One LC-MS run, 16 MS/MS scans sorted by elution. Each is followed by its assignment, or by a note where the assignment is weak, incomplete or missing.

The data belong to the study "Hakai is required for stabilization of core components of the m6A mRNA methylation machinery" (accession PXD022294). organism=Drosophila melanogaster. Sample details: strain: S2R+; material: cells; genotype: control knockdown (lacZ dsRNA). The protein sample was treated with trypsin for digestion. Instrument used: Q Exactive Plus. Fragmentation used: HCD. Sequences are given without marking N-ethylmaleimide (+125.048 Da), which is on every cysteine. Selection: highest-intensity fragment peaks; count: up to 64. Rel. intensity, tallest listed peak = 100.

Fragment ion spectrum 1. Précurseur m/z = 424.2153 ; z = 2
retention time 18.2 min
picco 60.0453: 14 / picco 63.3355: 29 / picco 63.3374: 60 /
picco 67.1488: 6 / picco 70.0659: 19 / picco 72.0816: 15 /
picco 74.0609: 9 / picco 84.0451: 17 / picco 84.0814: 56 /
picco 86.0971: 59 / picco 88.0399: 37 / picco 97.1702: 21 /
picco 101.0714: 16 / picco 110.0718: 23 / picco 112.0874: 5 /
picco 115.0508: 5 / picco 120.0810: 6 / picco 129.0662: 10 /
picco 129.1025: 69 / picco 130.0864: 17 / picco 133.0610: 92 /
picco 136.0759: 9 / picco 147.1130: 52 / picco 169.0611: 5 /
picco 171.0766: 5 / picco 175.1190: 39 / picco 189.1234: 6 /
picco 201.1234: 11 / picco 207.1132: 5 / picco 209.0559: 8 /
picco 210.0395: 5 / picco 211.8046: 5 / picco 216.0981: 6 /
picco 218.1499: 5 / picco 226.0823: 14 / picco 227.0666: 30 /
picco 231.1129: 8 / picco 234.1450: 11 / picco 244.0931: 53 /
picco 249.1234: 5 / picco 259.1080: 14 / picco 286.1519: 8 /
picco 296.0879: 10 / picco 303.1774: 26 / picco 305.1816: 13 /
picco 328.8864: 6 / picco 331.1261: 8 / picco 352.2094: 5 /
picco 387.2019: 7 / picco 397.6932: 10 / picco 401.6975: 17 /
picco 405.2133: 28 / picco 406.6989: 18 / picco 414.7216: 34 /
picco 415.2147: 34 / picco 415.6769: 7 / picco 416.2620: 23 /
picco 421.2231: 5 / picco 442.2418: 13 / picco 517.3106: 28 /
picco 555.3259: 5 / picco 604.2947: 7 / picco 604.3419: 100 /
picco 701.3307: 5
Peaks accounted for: 175.1190 [y1 +R], 303.1774 [y2 +Q], 416.2620 [y3 +L], 517.3106 [y4 +T], 604.3419 [y5 +S], 244.0931 [b2 +DQ], 331.1261 [b3 +S], 286.1519 [y2-NH3], 226.0823 [b2-H2O], 227.0666 [b2-NH3], 88.0399 [a1], 216.0981 [a2], 415.2147 [precursor-H2O^2], 60.0453 [Imm-S], 74.0609 [Imm-T], 84.0451 [Imm-Q-NH3], 86.0971 [Imm-L/I], 101.0714 [Imm-Q], 112.0874 [Imm-R-NH3]
Match: DQSTLQR (fair)

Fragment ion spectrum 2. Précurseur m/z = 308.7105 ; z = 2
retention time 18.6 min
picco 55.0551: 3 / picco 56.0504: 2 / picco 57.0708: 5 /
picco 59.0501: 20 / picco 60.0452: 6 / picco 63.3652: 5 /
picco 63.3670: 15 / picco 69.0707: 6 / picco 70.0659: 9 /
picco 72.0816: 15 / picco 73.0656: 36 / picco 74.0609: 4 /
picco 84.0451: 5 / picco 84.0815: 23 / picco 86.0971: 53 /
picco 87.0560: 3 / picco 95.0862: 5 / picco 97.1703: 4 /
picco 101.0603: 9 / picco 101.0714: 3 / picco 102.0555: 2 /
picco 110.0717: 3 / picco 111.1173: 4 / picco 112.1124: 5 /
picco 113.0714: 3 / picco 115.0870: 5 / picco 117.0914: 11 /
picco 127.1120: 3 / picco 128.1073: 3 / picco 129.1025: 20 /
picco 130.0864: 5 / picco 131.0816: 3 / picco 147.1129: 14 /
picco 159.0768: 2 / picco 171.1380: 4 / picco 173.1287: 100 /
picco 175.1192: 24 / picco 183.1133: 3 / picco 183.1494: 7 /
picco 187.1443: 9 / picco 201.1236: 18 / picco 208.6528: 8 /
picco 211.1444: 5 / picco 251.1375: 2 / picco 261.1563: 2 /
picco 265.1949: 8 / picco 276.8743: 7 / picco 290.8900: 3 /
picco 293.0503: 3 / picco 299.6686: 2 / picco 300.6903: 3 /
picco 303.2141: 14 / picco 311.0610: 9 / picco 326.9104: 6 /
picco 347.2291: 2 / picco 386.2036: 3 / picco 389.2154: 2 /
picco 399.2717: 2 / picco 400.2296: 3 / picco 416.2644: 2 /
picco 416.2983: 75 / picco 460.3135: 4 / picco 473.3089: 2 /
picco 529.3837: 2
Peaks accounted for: none made
Match: no reliable match

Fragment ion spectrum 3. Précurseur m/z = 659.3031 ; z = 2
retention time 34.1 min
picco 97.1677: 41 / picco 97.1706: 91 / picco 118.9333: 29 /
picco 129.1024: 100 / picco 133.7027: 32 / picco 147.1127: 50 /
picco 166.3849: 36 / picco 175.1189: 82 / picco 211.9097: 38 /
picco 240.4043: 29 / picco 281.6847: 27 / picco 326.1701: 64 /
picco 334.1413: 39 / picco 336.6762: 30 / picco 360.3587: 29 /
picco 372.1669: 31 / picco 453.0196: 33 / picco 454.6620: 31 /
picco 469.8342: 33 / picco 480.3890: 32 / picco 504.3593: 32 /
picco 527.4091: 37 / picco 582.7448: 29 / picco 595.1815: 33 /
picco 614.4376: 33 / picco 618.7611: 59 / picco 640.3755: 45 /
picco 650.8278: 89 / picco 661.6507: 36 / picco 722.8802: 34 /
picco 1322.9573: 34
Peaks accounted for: none made
Match: unknown

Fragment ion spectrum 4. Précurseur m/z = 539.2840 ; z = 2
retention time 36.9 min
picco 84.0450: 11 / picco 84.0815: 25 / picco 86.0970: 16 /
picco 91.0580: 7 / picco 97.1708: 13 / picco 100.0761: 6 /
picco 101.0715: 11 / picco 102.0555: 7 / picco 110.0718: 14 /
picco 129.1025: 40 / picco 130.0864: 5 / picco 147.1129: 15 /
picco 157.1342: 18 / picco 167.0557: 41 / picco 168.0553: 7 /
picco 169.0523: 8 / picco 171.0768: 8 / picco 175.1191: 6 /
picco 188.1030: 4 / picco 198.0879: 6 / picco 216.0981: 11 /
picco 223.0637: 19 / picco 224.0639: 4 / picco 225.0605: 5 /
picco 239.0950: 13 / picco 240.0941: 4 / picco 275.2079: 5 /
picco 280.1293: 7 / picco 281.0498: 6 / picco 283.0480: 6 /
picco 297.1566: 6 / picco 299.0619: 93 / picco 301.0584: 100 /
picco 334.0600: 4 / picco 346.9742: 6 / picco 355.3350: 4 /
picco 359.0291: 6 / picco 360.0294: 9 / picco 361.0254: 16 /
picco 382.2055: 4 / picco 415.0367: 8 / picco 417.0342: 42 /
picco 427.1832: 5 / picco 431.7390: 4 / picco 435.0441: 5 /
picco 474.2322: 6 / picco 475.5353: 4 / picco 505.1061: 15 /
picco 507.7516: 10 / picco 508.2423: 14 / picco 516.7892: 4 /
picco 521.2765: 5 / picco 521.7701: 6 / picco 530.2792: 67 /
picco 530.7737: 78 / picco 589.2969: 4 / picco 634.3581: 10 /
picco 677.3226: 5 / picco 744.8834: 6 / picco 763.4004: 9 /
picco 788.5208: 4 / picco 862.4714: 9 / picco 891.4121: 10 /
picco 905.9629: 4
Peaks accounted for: none made
Match: unknown

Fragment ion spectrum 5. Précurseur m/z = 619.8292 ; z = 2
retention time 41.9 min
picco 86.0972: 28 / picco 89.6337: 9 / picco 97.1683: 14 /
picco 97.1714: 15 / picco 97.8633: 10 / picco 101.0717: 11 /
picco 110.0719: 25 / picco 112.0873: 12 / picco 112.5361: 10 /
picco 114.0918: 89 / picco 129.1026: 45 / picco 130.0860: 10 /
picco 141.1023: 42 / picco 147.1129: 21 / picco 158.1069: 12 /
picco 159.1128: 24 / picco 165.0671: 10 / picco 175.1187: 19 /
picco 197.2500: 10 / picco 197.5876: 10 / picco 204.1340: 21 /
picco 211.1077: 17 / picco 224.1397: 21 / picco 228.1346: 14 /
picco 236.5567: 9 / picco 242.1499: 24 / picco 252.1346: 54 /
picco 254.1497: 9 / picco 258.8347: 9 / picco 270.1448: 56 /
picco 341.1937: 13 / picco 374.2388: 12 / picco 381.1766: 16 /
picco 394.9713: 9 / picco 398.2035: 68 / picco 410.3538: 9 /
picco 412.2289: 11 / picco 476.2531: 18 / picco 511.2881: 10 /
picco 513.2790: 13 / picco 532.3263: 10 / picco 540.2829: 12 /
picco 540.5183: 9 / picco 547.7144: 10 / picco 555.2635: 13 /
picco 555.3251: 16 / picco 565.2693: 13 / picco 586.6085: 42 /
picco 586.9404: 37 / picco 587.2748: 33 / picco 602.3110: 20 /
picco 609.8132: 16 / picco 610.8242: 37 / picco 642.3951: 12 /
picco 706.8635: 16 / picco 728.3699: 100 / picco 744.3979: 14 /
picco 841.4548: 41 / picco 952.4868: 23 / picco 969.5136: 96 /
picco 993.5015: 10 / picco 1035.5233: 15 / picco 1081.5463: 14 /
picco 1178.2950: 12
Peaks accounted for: none made
Match: none found

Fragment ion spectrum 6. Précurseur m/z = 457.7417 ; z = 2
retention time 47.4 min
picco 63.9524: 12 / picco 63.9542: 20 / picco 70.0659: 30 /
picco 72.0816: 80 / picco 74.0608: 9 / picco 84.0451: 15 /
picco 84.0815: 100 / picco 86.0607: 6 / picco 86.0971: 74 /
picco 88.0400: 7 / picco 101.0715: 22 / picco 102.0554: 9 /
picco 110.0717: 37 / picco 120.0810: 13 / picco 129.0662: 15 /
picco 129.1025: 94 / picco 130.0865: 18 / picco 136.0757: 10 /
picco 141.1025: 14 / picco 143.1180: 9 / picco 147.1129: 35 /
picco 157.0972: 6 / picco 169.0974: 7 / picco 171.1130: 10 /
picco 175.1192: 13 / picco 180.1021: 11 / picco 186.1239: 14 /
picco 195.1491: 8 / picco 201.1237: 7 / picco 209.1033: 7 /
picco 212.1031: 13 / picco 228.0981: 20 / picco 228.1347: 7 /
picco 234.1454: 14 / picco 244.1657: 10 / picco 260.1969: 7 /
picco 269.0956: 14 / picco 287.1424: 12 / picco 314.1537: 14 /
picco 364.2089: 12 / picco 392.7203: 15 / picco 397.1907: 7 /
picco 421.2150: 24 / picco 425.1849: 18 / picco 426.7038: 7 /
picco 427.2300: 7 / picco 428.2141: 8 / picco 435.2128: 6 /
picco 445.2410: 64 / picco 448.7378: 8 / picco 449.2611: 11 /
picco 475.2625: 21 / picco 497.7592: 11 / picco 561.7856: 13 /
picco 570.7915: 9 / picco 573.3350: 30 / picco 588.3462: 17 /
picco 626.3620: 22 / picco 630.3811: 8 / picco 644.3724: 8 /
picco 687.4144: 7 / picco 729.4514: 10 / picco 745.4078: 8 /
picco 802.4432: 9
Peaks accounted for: 147.1129 [y1 +K], 234.1454 [y2 +S], 445.2410 [y4 +PN], 573.3350 [y5 +K], 129.1025 [y1-H2O], 130.0865 [y1-NH3], 427.2300 [y4-H2O], 428.2141 [y4-NH3], 314.1537 [a2], 448.7378 [precursor-H2O^2], 70.0659 [Imm-P], 84.0815 [Imm-K-NH3], 86.0971 [Imm-L/I]
Match: CIKPNSK (fair)

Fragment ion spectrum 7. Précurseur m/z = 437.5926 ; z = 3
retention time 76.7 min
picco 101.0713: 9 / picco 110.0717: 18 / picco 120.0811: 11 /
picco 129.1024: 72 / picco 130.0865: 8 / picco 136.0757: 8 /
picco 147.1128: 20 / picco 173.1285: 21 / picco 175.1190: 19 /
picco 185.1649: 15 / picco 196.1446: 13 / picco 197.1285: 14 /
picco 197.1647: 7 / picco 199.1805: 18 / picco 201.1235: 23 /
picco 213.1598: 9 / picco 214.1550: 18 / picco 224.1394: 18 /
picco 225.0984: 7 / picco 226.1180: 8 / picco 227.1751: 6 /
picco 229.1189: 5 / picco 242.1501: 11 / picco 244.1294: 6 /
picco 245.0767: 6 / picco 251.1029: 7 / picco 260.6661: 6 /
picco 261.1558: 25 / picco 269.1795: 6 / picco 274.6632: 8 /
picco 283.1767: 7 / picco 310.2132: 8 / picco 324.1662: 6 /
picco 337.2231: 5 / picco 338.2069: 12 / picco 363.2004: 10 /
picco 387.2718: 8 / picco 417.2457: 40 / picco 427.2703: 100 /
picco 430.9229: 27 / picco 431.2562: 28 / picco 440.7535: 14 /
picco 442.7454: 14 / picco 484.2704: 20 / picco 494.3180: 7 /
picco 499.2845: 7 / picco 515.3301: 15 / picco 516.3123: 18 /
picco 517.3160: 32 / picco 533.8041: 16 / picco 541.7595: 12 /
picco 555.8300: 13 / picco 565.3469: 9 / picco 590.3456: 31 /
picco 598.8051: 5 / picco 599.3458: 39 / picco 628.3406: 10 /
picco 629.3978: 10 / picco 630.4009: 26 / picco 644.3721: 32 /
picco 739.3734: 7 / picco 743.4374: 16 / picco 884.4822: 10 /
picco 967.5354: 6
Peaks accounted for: 147.1128 [y1 +K], 884.4822 [y7], 442.7454 [y7^2], 499.2845 [y8^2 +I], 555.8300 [y9^2 +L], 599.3458 [y10^2 +S], 201.1235 [b2 +IS], 129.1024 [y1-H2O], 130.0865 [y1-NH3], 590.3456 [y10-H2O^2], 173.1285 [a2], 110.0717 [Imm-H]
Match: ISLITHEEKLK (fair)
Likely co-fragmented peptide: KLVSHVEQLVR [z=3] - 175.1190 [y1], 387.2718 [y3], 515.3301 [y4], 565.3469 [b5], 644.3721 [y5], 743.4374 [y6], 967.5354 [y8]

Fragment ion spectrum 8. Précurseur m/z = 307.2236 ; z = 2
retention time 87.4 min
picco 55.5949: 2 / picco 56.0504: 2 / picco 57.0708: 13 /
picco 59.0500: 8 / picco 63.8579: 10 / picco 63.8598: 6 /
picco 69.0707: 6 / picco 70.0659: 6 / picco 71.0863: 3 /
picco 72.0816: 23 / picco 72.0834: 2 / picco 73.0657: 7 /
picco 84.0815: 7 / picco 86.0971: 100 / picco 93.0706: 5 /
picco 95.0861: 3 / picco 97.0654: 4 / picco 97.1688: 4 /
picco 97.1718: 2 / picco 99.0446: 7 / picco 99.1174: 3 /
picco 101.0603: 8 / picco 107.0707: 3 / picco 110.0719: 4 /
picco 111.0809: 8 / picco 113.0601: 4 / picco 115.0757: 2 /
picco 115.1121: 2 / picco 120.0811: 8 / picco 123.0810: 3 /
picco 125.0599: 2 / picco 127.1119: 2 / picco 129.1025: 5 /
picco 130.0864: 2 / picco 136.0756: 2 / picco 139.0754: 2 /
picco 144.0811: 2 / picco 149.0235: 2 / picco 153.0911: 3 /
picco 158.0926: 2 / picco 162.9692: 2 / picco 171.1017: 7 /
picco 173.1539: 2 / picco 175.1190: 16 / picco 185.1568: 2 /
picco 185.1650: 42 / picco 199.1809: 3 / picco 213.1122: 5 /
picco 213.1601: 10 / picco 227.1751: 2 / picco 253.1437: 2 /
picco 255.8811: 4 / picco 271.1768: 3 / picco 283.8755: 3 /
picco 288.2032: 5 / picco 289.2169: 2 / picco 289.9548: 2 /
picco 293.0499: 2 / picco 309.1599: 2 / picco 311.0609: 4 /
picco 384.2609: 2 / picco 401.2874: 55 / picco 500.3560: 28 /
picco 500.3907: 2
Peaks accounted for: none made
Match: not identified

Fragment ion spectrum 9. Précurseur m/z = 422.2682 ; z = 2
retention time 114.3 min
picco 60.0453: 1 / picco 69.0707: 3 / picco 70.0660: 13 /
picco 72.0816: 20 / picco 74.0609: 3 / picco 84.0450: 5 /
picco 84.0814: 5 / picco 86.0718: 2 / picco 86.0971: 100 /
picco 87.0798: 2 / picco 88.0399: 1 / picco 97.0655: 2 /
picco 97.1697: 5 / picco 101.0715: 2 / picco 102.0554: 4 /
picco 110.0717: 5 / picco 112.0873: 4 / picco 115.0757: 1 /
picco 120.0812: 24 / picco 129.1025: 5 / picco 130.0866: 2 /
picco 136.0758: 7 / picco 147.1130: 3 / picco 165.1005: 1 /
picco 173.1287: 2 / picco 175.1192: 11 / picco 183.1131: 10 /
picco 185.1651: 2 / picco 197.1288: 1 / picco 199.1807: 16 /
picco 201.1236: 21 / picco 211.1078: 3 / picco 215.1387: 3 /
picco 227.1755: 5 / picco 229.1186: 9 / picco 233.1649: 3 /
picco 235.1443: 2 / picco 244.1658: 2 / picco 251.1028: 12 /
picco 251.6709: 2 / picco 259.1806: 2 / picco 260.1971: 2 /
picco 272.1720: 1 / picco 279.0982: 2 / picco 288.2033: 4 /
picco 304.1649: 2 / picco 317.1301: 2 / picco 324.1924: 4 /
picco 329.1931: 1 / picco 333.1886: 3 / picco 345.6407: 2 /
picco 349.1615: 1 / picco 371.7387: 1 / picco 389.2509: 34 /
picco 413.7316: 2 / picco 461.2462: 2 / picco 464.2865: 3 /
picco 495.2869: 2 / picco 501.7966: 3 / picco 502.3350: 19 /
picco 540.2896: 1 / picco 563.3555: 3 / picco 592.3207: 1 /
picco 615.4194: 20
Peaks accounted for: 175.1192 [y1 +R], 288.2033 [y2 +L], 389.2509 [y3 +T], 502.3350 [y4 +I], 251.6709 [y4^2], 615.4194 [y5 +L], 229.1186 [b2 +EV], 211.1078 [b2-H2O], 324.1924 [b3-H2O], 102.0554 [a1], 201.1236 [a2], 197.1288 [internal IT-H2O], 199.1807 [internal LI-CO], 215.1387 [internal IT], 227.1755 [internal LI], 72.0816 [Imm-V], 74.0609 [Imm-T], 84.0450 [Imm-E-H2O], 86.0971 [Imm-L/I], 112.0873 [Imm-R-NH3]
Match: EVLITLR (fair)

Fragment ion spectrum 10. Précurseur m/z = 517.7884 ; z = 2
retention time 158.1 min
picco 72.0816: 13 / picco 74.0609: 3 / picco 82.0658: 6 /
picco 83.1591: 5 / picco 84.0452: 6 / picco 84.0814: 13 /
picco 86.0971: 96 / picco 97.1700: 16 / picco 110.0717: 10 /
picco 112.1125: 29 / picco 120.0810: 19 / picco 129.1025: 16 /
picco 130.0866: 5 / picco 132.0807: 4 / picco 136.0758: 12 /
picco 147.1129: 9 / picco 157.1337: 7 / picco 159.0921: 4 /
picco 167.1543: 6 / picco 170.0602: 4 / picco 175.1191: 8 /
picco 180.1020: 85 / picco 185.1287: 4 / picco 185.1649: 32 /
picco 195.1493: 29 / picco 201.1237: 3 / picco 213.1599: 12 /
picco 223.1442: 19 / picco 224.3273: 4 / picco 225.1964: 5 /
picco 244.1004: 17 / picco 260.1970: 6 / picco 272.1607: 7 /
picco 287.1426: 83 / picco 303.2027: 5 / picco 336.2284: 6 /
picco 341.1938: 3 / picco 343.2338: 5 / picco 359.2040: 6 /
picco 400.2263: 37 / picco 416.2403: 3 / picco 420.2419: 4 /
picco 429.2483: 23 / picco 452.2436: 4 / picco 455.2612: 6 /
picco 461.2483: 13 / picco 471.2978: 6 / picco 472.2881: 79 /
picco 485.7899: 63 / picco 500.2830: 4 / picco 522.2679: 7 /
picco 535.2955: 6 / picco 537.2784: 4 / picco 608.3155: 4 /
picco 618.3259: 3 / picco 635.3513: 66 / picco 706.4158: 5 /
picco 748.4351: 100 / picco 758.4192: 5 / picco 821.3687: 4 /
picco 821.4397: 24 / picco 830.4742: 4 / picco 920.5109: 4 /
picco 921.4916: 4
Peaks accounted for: none made
Match: not identified

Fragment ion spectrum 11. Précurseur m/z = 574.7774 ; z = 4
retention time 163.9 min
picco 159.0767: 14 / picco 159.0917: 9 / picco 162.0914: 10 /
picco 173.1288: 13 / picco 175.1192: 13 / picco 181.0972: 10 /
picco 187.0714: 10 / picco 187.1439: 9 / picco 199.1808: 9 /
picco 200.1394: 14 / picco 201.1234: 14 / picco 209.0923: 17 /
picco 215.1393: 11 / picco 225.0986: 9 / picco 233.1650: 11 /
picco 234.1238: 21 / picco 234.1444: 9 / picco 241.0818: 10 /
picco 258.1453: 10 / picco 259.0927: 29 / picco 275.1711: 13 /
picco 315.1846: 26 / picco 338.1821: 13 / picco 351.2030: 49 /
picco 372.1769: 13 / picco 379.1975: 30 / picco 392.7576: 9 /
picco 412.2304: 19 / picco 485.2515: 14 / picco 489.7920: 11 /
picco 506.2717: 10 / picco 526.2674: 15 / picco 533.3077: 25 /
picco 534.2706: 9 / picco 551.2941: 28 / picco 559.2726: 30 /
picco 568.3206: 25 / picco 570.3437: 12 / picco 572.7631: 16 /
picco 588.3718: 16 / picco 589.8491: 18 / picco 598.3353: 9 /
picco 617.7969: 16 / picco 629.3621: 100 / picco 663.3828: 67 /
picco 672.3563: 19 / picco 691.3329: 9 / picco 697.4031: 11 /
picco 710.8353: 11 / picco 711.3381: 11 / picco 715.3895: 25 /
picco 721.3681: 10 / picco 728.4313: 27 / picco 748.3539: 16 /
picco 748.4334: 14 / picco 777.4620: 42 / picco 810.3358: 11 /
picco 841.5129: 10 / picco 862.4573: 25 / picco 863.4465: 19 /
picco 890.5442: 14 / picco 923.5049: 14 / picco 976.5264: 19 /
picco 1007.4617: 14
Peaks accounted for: none made
Match: no reliable match

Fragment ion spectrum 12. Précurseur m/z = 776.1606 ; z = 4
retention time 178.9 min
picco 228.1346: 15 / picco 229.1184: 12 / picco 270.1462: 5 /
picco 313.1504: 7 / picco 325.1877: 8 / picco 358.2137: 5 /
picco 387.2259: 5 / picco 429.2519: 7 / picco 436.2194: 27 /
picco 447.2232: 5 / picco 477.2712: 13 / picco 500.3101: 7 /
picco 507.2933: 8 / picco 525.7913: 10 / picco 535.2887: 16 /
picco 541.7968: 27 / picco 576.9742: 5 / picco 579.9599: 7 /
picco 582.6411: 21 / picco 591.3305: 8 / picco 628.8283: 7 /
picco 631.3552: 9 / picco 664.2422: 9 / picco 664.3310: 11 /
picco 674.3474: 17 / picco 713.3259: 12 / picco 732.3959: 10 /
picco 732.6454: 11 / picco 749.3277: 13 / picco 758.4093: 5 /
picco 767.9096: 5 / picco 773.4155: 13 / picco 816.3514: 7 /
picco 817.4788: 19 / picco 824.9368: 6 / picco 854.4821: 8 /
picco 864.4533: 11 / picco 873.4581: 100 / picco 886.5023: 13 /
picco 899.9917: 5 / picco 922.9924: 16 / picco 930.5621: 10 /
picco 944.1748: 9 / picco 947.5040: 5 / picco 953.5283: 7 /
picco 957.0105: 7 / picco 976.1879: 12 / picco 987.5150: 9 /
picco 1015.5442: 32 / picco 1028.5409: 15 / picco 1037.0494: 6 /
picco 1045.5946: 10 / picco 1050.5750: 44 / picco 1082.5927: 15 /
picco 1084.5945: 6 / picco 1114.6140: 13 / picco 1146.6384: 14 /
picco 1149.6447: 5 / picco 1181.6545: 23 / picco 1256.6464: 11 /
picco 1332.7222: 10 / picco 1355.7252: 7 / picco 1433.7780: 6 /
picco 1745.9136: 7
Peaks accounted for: none made
Match: unassigned

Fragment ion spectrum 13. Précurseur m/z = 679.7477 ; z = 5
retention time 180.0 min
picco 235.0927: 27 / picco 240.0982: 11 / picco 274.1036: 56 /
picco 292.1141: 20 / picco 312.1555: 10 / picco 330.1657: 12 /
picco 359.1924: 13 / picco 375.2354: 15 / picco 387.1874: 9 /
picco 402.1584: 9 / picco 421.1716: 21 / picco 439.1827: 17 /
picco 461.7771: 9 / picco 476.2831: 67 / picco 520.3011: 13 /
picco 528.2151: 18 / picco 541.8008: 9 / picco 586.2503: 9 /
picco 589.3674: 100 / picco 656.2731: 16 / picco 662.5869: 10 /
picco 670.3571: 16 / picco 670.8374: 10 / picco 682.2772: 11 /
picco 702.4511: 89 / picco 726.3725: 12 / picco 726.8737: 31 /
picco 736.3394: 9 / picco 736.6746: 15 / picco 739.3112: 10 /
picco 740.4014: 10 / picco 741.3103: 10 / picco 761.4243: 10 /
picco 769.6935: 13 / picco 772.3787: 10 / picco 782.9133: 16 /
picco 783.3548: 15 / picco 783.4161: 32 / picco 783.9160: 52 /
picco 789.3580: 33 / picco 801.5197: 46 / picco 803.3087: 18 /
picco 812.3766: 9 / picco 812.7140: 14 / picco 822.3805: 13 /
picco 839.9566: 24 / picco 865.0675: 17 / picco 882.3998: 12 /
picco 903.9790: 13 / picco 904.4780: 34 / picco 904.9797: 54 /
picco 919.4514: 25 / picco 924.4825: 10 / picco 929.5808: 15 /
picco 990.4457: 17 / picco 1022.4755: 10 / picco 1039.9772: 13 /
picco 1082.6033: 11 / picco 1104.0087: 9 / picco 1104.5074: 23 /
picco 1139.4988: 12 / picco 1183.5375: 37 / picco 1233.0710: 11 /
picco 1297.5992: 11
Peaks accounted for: none made
Match: unassigned

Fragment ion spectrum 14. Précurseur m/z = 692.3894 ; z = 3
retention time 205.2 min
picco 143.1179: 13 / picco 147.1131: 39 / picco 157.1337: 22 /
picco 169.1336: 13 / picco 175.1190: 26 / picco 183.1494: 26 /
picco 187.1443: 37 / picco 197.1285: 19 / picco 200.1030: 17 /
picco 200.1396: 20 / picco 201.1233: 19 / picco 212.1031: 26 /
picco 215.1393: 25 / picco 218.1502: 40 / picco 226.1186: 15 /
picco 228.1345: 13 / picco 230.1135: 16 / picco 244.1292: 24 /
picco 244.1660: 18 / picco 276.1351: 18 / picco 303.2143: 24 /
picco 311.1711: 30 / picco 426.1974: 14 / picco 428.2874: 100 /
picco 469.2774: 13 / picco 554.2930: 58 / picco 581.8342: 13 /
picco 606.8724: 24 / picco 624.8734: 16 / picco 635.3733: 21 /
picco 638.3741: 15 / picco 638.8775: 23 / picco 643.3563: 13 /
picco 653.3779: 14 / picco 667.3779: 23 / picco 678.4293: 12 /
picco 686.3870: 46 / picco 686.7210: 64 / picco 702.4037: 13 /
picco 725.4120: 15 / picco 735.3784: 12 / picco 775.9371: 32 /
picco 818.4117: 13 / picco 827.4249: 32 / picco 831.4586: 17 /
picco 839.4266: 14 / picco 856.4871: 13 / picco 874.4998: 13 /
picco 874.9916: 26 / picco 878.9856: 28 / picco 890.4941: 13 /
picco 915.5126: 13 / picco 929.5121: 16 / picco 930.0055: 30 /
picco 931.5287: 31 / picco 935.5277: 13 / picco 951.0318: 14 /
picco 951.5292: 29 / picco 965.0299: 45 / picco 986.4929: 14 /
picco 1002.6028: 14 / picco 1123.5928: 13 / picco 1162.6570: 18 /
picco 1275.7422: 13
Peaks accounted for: none made
Match: unidentified

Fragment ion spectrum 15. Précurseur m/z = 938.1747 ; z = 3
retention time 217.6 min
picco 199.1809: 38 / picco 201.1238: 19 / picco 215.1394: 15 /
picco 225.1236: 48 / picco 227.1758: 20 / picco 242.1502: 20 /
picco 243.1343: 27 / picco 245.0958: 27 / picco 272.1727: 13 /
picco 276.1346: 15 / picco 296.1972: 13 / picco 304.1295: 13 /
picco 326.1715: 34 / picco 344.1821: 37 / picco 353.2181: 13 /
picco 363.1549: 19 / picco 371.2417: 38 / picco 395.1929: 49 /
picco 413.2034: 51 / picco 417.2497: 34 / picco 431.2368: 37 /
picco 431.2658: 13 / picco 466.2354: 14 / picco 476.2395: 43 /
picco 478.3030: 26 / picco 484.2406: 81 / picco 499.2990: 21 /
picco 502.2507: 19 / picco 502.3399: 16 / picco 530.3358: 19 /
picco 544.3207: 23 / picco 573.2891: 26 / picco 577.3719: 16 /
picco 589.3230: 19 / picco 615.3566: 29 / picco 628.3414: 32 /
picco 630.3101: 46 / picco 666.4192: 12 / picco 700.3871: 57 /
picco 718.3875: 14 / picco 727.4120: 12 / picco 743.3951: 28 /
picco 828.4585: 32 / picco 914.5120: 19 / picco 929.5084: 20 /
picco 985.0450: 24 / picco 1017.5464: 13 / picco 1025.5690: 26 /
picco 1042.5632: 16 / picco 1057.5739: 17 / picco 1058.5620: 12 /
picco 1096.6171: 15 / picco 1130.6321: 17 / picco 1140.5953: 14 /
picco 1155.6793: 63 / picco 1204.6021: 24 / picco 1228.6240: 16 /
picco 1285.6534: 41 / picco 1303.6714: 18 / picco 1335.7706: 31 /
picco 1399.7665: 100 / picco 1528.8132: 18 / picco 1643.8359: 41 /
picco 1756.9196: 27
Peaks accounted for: none made
Match: unidentified

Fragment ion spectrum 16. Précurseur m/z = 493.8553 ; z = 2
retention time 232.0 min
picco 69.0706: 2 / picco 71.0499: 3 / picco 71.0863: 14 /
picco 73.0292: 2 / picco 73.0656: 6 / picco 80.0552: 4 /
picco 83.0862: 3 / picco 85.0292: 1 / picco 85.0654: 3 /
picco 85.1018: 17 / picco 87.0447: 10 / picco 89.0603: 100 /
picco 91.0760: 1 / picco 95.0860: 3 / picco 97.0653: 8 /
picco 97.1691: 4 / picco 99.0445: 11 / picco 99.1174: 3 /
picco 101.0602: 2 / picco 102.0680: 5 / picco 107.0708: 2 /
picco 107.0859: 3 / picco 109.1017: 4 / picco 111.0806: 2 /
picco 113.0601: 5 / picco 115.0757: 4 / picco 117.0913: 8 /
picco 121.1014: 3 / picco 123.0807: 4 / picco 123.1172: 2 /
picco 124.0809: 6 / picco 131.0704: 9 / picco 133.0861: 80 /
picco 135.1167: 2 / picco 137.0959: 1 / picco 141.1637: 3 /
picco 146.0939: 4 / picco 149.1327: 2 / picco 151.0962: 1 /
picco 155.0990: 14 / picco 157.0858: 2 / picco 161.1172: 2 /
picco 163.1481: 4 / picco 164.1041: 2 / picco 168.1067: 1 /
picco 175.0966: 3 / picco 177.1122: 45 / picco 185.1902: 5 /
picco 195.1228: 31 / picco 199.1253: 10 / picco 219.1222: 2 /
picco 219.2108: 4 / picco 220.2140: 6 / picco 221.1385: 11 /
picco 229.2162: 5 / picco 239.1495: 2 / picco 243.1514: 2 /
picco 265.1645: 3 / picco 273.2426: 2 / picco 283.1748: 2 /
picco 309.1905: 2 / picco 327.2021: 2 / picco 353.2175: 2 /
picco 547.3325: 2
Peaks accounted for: none made
Match: not identified